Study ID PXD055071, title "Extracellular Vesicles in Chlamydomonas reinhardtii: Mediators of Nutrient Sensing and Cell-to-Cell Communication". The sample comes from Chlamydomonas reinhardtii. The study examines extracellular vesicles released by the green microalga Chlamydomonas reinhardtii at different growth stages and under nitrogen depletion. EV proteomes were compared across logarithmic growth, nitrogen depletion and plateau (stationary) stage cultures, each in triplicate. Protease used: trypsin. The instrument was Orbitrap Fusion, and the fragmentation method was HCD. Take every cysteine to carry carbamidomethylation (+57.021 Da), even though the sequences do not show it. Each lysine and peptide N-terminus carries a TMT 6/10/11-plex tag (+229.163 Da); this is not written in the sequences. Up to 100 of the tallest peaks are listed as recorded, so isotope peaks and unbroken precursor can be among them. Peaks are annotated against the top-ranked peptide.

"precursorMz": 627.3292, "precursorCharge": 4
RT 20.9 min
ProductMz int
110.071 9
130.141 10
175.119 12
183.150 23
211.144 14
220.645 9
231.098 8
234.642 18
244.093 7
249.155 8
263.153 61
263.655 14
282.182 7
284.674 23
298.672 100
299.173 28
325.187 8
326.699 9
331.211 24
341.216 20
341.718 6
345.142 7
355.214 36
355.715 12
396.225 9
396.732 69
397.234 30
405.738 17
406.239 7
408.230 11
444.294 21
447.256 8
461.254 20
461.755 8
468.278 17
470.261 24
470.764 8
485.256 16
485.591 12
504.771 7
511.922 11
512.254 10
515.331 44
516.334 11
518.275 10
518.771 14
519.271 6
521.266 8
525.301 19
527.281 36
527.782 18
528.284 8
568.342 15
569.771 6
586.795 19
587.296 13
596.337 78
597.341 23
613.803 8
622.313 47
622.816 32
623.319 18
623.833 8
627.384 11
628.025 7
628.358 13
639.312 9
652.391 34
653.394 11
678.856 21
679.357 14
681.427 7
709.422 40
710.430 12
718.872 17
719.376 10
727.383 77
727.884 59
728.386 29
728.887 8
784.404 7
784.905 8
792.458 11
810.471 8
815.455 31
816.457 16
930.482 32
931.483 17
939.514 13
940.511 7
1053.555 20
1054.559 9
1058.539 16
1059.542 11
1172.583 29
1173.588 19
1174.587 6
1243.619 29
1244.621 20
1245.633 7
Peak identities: immonium H 110.071, tag reporter 130.141, y1 175.119, internal PL-CO 183.150, internal PL 211.144, internal TE 231.098, b2²⁺ 234.642, internal EN 244.093, b3²⁺ 263.153, b3²⁺ 13C 263.655, internal PLA 282.182, b4²⁺ 298.672, internal LAN 299.173, internal NPL 325.187, y6²⁺ 326.699, y3 331.211, internal ALGV 341.216, internal TEN 345.142, b5²⁺ 355.214, b5²⁺ 13C 355.715, internal NPLA 396.225, b6-H2O²⁺ 396.732, b6-H2O²⁺ 13C 397.234, b6²⁺ 405.738, b6²⁺ 13C 406.239, y7²⁺ 408.230, y4 444.294, b7-H2O²⁺ 461.254, b7-H2O²⁺ 13C 461.755, b2 468.278, b7²⁺ 470.261, b7²⁺ 13C 470.764, y13³⁺ 485.256, y13³⁺ 13C 485.591, y5 515.331, y5 13C 516.334, b8-H2O²⁺ 518.275, b8-NH3²⁺ 518.771, b8-NH3²⁺ 13C 519.271, y9-NH3²⁺ 521.266, b3 525.301, b8²⁺ 527.281, b8²⁺ 13C 527.782, b8²⁺ 13C2 528.284, a4 568.342, y10²⁺ 586.795, y10²⁺ 13C 587.296, b4 596.337, b4 13C 597.341, y11-NH3²⁺ 613.803, y11²⁺ 622.313, y11²⁺ 13C 622.816, y11²⁺ 13C2 623.319, b10-NH3²⁺ 623.833, internal PLANQD 639.312, y6 652.391, y6 13C 653.394, y12²⁺ 678.856, y12²⁺ 13C 679.357, a5 681.427, b5 709.422, b5 13C 710.430, y13-NH3²⁺ 718.872, y13-NH3²⁺ 13C 719.376, y13²⁺ 727.383, y13²⁺ 13C 727.884, y13²⁺ 13C2 728.386, y13²⁺ 13C3 728.887, y14²⁺ 784.404, y14²⁺ 13C 784.905, b6-H2O 792.458, b6 810.471, y7 815.455, y7 13C 816.457, y8 930.482, y8 13C 931.483, b7 939.514, b7 13C 940.511, b8 1053.555, b8 13C 1054.559, y9 1058.539, y9 13C 1059.542, y10 1172.583, y10 13C 1173.588, y10 13C2 1174.587, y11 1243.619, y11 13C 1244.621, y11 13C2 1245.633
Rank 1: THGALTENPLANQDYHALGVR, probability 99%
Calculated monoisotopic mass: 2505.2927 Da
Mass error: -2.0 ppm
Share of listed intensity explained: 94%
Backbone bonds with an ion: 18 of 20
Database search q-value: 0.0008
Protein's organism: Chlamydomonas reinhardtii
Stretches of unproven order: T1-H2, G19-V20